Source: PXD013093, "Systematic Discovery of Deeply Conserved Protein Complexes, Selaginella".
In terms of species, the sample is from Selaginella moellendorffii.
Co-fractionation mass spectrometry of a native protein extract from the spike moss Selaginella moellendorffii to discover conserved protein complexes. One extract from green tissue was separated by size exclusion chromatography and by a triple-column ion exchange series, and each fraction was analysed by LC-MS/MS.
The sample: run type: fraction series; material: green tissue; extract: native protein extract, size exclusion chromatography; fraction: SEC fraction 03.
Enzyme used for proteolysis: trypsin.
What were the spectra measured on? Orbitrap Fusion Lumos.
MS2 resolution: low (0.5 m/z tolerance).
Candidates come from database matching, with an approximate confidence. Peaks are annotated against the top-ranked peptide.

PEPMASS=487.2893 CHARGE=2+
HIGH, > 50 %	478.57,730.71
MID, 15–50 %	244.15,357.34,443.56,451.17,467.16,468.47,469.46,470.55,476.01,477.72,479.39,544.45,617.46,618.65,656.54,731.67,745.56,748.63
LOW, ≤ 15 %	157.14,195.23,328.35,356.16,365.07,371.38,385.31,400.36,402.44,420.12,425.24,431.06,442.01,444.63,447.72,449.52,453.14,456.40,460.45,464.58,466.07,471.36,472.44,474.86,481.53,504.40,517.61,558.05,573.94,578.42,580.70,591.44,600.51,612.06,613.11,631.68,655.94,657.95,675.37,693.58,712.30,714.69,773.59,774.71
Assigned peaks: 730.71 y6, 504.40 b4, 244.15 b2 or y2, 357.34 b3 or y3, 617.46 y5 or b5, 478.57 prec-H2O^2+, 731.67 y6 iso1
Peptide call: NEIFLLPK
Confidence in the match: 0.95
Modified residues: none | Formula: C47H76N10O12 | Precursor mass error: -0.4 ppm | Backbone bonds with an ion: 2 of 7 | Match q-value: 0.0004 | Order not shown by the fragments: N1-E2, I3-F4, L5-K8